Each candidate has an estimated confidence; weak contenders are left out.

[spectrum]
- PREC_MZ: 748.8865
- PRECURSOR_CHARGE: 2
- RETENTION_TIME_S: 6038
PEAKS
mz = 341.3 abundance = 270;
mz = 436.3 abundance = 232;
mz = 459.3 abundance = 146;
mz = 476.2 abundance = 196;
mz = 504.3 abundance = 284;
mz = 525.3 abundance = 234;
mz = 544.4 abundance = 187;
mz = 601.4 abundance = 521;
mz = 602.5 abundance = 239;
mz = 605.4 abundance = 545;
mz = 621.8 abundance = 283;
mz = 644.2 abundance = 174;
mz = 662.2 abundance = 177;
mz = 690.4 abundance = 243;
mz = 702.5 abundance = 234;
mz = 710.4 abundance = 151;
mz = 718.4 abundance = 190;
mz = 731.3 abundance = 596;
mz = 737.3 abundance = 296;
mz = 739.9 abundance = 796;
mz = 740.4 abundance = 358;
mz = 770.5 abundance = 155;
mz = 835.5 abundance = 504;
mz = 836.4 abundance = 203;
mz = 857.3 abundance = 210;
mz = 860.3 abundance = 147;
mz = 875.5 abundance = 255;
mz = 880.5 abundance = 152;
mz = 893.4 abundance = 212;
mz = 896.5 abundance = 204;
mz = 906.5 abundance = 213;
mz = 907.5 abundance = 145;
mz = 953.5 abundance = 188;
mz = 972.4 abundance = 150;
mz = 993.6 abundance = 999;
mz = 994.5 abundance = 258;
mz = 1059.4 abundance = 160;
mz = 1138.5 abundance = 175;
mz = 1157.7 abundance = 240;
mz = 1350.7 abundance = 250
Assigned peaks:
y(3)-H2O 341.3
a(5) 476.2
b(5) 504.3
y(5) 544.4
y(6) 601.4
y(6) 13C 602.5
b(7) 662.2
precursor-H2O++ 739.9
y(8) 835.5
y(8) 13C 836.4
b(9) 896.5
y(9) 906.5
y(9) 13C 907.5
b(10) 953.5
y(10) 993.6
y(10) 13C 994.5
b(12) 1138.5
b(14) 1350.7
Possible peptides:
* GFDALSASFGGQVLK 0.99
Modifications: none
Formula: C68H105N17O21
Explained intensity: 52%
Backbone bonds with an ion: 7 of 14
From protein: Non-specific serine/threonine protein kinase (AB1Y20_000775, A0AB34K5W0)
Position in protein: 454-468
Species: Prymnesium parvum
Neutral mass: 1495.758 Da
Stretches of unproven order: G1-L5, S8-F9, G11-Q12, V13-L14

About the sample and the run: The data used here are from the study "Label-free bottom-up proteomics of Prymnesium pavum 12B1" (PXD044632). Organism(s): Prymnesium parvum. The sample: strain: 12B1; material: lyophilized cell pellet; extract: tryptic peptides (urea/SDS lysate). Digest: trypsin. Precursors were fragmented using CID; instrument: Orbitrap Fusion. Fragment masses are of low resolution, good to about 0.5 m/z.